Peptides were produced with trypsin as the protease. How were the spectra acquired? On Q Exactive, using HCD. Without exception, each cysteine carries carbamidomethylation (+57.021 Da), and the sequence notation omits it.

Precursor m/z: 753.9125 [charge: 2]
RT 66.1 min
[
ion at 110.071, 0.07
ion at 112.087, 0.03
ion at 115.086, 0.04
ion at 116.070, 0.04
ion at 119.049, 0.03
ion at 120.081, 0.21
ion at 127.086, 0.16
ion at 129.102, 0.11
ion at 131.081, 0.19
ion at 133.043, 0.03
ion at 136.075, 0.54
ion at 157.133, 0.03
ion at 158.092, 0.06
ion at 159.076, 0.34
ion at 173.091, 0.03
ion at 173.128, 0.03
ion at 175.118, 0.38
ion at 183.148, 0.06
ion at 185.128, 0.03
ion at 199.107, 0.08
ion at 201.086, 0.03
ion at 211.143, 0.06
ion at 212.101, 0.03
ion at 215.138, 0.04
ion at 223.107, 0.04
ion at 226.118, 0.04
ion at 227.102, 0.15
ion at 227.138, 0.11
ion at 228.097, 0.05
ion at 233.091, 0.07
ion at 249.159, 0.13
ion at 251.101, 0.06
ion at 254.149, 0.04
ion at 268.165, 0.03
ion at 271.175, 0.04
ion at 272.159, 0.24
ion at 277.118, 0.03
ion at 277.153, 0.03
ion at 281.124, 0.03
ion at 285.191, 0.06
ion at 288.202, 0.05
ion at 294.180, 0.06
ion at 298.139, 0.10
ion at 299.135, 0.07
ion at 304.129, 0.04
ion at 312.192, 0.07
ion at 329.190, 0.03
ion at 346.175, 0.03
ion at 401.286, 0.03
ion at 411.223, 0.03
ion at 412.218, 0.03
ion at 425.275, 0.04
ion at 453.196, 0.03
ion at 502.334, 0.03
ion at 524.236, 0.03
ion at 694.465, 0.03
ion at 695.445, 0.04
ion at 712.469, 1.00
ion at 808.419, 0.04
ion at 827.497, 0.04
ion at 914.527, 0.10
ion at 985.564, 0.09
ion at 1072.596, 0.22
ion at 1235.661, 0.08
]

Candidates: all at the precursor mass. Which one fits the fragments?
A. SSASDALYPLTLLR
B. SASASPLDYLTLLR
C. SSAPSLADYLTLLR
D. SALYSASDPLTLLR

D, sequence SALYSASDPLTLLR.

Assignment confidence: confident
Fragment ions: 112.087: imm. R-17; 131.081: a2; 136.075: imm. Y; 157.133: internal-AL-28; 158.092: y1-17; 159.076: b2; 175.118: y1; 183.148: internal-PL-28; 185.128: internal-AL; 211.143: internal-PL; 215.138: internal-LT; 223.107: internal-YS-28; 233.091: internal-YS-18; 249.159: internal-LY-28; 251.101: internal-YS; 254.149: b3-18; 271.175: y2-17; 272.159: b3; 277.153: internal-LY; 288.202: y2; 294.180: internal-PLT-18; 312.192: internal-PLT; 401.286: y3; 425.275: internal-PLTL; 502.334: y4; 694.465: y6-18; 695.445: y6-17; 712.469: y6; 827.497: y7; 914.527: y8; 985.564: y9; 1072.596: y10; 1235.661: y11